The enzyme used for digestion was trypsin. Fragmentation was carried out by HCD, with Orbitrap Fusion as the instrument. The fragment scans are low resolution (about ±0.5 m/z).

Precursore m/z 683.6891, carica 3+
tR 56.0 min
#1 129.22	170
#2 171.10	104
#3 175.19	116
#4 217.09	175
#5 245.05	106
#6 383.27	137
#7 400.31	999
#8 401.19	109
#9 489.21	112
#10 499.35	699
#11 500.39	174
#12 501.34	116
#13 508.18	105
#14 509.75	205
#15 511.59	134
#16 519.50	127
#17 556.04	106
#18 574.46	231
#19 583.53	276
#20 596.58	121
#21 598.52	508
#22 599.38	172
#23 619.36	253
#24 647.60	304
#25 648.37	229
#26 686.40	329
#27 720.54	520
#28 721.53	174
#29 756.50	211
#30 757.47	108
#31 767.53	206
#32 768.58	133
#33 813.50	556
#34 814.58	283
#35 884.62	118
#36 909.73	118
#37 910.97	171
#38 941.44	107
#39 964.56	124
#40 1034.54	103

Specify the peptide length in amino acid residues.
A total of 21 residues.

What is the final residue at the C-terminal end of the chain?
It is arginine (R).

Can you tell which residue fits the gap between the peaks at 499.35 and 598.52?
The residue mass of valine (V) is 99.07, which matches the gap of 99.17.

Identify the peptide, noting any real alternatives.
- GLTRYEPFGSGAGASVVPGAR 99%

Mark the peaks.
400.31 is y4; 499.35 is y5; 813.50 is y9; 720.54 is b6; 598.52 is y6; 647.60 is b13++; 814.58 is y9 isotope; 583.53 is b11++; 756.50 is y8; 500.39 is y5 isotope; 721.53 is b6 isotope; 599.38 is y6 isotope; 383.27 is y4-NH3; 511.59 is b9++; 964.56 is b8; 884.62 is y10; 175.19 is y1; 401.19 is y4 isotope; 757.47 is y8 isotope; 941.44 is y11; 171.10 is b2

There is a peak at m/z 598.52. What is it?
Peak m/z 598.52 -> y6: the last 6 residues (VVPGAR), charge 1+.

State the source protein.
Cell envelope protein SmpA (BK022_07570, A0A1S1P753), residues 142 to 162.